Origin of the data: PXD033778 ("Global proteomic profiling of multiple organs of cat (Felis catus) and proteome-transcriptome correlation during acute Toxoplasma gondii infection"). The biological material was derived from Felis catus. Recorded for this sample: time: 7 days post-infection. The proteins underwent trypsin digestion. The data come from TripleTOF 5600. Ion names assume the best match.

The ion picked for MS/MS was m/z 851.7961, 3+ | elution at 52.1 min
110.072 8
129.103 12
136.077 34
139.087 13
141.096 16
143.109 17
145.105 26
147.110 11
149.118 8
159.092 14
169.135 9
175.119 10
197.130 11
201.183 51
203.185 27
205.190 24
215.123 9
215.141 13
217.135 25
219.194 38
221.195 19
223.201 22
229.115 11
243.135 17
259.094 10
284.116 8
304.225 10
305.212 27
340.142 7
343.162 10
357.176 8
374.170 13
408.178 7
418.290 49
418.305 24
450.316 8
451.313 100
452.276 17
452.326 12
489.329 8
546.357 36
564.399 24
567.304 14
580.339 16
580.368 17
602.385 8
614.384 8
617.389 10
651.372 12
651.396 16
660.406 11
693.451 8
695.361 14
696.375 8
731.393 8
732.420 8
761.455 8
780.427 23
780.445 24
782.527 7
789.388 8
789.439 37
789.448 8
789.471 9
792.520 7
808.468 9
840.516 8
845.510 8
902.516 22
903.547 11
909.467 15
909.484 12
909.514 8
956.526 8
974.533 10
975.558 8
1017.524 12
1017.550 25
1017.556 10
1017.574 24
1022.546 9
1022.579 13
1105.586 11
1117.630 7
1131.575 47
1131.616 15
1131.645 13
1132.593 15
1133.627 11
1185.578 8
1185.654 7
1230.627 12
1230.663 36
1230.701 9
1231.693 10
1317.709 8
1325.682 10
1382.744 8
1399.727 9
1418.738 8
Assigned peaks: whole tag (305.212) | internal LDN (343.162) | internal NEL (357.176) | b1 (418.290) | y1 (451.313) | b2 (546.357) | y2 (580.368) | y3 (651.396) | b3 (660.406) | y4 (780.445) | b4 (789.439) | b5 (902.516) | y5 (909.484) | b6 (1017.550) | y6 (1022.579) | y7-H2O (1117.630) | b7 (1131.575) | b8 (1230.663) | b9 (1317.709) | b10 (1418.738)
Best candidate: [+304.2054]-LQNELDNVSTLLEEAEK[+304.2054] [99%]
Calculated mass: 2552.3795 Da
Mass error: -5.1 ppm
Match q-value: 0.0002
Source protein: Myosin heavy chain 10 (MYH10, A0ABI7Z1Y0)
Protein positions: 1306-1322
Measured neutral mass: 2552.366 Da
Residues the ladder does not order: none